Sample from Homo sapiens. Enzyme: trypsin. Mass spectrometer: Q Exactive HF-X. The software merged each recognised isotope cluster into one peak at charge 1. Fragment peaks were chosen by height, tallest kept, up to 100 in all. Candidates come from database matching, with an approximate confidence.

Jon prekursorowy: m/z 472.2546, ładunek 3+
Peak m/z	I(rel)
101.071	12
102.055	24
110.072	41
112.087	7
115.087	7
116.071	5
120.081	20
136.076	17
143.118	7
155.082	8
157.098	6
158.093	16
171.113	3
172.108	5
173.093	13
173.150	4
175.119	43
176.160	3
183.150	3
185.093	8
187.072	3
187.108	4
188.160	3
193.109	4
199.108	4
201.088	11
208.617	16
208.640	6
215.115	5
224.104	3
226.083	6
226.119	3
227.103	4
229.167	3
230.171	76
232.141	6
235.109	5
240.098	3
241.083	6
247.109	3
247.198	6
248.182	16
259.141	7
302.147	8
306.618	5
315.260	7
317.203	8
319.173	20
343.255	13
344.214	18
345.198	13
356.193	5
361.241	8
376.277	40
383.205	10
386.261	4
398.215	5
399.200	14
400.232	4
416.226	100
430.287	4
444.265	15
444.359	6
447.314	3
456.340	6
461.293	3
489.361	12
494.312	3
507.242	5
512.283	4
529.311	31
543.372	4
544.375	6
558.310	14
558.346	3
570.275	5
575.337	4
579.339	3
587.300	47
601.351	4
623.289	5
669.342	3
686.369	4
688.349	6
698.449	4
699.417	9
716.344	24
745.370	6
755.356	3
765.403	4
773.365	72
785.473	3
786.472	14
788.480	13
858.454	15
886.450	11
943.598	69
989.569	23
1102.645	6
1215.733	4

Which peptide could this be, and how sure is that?
[TMT6plex]-NQDEGILPSGR
Confidence: almost certain
Lower-ranked matches: n/a

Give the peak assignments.
101.071 imm Q; 102.055 imm E; 112.087 imm R-NH3; 158.093 y1-NH3; 175.119 y1; 208.617 y4++; 215.115 y2-NH3; 230.171 intact tag; 232.141 y2; 302.147 y3-NH3; 319.173 y3; 344.214 b1; 398.215 y4-H2O; 399.200 y4-NH3; 416.226 y4; 512.283 y5-NH3; 529.311 y5; 570.275 b3-NH3; 587.300 b3; 688.349 a4; 699.417 y7; 716.344 b4; 745.370 a5; 755.356 b5-H2O; 773.365 b5; 858.454 a6; 886.450 b6

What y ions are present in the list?
y1, y2, y3, y4, y5 and y7.